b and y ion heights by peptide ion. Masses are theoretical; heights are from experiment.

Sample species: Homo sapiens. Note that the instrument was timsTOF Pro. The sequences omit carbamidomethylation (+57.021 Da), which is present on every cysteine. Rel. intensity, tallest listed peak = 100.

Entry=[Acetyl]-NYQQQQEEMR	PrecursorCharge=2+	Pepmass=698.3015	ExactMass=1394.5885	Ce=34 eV
#Mass|Abundance|Ion
306.159|70|y(2)
435.202|63|y(3)
448.183|64|b(3)
564.245|73|y(4)
832.358|64|b(6)
961.401|26|b(7)
1090.444|100|b(8)

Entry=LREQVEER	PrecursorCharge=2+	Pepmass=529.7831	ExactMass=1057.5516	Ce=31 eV
#Mass|Abundance|Ion
270.192|82|b(2)
304.162|82|y(2)
399.235|56|b(3)
433.204|50|y(3)
527.294|40|b(4)
532.273|31|y(4)
626.362|44|b(5)
660.331|10|y(5)
755.405|100|b(6)
789.374|68|y(6)
884.447|49|b(7)

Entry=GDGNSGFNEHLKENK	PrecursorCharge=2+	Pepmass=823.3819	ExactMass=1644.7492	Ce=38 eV
#Mass|Abundance|Ion
261.156|27|y(2)
390.198|100|y(3)
431.152|73|b(5)
518.293|45|y(4)
635.242|27|b(7)
768.436|69|y(6)
1128.470|31|b(11)

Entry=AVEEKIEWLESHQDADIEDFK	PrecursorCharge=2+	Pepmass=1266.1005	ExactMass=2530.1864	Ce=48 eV
#Mass|Abundance|Ion
409.208|78|y(3)
429.198|29|b(4)
538.251|43|y(4)
557.293|59|b(5)
670.377|55|b(6)
799.420|21|b(7)
1227.626|60|b(10)
1433.618|100|y(12)

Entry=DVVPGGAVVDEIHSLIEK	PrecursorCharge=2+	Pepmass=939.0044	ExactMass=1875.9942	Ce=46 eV
#Mass|Abundance|Ion
215.103|87|b(2)
276.155|30|y(2)
314.171|73|b(3)
389.239|65|y(3)
411.224|57|b(4)
502.324|37|y(4)
525.267|32|b(6)
589.356|100|y(5)
596.304|94|b(7)
695.372|41|b(8)
726.414|62|y(6)
839.499|37|y(7)
909.468|13|b(10)
968.541|43|y(8)
1038.510|48|b(11)
1083.568|23|y(9)
1182.636|50|y(10)
1281.705|47|y(11)
1563.838|50|y(15)

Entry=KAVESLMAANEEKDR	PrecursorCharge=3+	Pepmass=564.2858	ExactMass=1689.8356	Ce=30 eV
#Mass|Abundance|Ion
290.146|100|y(2)
418.241|90|y(3)
466.725|83|y(8)²⁺
515.282|100|b(5)
588.788|90|y(10)²⁺
628.366|100|b(6)
676.326|67|y(5)
746.359|67|y(13)²⁺
759.407|81|b(7)
781.878|50|y(14)²⁺
790.369|90|y(6)
830.444|24|b(8)
861.406|62|y(7)
932.443|79|y(8)
1063.484|64|y(9)

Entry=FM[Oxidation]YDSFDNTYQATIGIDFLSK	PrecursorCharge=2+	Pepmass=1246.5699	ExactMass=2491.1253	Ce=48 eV
#Mass|Abundance|Ion
458.174|42|b(3)
494.297|67|y(4)
573.201|85|b(4)
609.324|64|y(5)
660.233|36|b(5)
722.408|65|y(6)
779.430|100|y(7)
892.514|41|y(8)
993.562|77|y(9)
1036.372|76|b(8)
1137.419|17|b(9)
1355.721|15|y(12)

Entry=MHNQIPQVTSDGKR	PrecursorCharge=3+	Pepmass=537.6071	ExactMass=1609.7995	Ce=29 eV
#Mass|Abundance|Ion
256.108|20|b(4)²⁺
269.107|47|b(2)
303.214|15|y(2)
332.175|23|y(6)²⁺
360.235|100|y(3)
361.176|23|b(6)²⁺
383.150|51|b(3)
425.205|17|b(7)²⁺
474.740|27|b(8)²⁺
475.262|25|y(4)
494.265|27|y(9)²⁺
511.208|44|b(4)
525.263|29|b(9)²⁺
562.294|48|y(5)
624.292|93|b(5)
626.293|26|b(11)²⁺
663.342|71|y(6)
721.345|10|b(6)
740.387|37|y(13)²⁺
762.410|46|y(7)
849.404|20|b(7)
890.469|19|y(8)
987.522|26|y(9)

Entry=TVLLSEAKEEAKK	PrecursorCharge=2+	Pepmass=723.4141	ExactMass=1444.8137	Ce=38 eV
#Mass|Abundance|Ion
201.123|39|b(2)
275.208|60|y(2)
314.207|100|b(3)
714.403|65|b(7)
1100.583|28|b(10)
1132.621|50|y(10)
1171.620|36|b(11)
1245.705|29|y(11)
1299.715|29|b(12)